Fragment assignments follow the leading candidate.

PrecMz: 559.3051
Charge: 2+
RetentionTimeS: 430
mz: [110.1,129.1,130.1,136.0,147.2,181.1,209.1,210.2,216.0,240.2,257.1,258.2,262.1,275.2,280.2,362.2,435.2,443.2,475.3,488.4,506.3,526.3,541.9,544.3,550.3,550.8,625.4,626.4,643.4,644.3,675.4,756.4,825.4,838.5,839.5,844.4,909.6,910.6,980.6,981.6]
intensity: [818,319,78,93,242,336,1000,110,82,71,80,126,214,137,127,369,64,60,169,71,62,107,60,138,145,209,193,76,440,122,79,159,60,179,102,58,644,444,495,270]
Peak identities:
m/z 147.2: y1
m/z 275.2: y2
m/z 362.2: y3
m/z 475.3: y4
m/z 675.4: y6
m/z 838.5: y7
m/z 909.6: y8
m/z 980.6: y9
m/z 209.1: b2
m/z 280.2: b3
m/z 443.2: b4
m/z 544.3: b5
m/z 643.4: b6
m/z 756.4: b7
m/z 129.1: y1-H2O
m/z 257.1: y2-H2O
m/z 258.2: y2-NH3
m/z 262.1: b3-H2O
m/z 526.3: b5-H2O
m/z 625.4: b6-H2O
m/z 825.4: b8-H2O
m/z 181.1: a2
m/z 550.3: precursor-H2O(2+)
m/z 136.0: imm(Y)
m/z 626.4: b6-H2O M+1
m/z 644.3: b6 M+1
m/z 839.5: y7 M+1
m/z 910.6: y8 M+1
m/z 981.6: y9 M+1
Peptide matches:
* HAAYTVISQK, 0.99
Elemental formula: C50H80N14O15
Share of listed intensity explained: 80%
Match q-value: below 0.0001
Source protein: Multifunctional fusion protein (rpo1C, A9A460)
Species: Nitrosopumilus maritimus
Observed mass: 1116.596 Da
Residues the ladder does not order: none

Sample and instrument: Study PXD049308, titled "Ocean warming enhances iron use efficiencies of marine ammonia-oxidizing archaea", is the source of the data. Organism of origin: Nitrosopumilus maritimus SCM1. Sample details: strain: SCM1; material: whole cells; medium: trace metal clean medium with 1 mM ammonia. The digest was prepared with trypsin. Recorded on Orbitrap Fusion. MS2 resolution: low (0.5 m/z tolerance).